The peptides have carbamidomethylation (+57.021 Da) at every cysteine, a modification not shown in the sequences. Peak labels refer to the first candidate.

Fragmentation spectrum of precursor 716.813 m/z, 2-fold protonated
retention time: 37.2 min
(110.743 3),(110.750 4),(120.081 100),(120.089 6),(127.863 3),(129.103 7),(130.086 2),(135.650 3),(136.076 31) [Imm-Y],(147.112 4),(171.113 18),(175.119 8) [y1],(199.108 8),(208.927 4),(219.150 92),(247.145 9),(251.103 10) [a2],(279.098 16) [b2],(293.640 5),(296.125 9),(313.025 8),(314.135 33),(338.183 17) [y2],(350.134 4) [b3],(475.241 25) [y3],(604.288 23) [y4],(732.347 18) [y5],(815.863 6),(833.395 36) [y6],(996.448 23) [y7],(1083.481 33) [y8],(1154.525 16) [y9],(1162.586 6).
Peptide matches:
#1 DYASYTQEHYR [0.99]
Share of listed intensity explained: 44%; Bonds covered: 9 of 10; Protein: Protein-lysine methyltransferase METTL21C (METTL21C, Q5VZV1); Position in protein: 62-72; Organism: Homo sapiens

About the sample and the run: Species of origin: Homo sapiens. Which fragmentation method? HCD.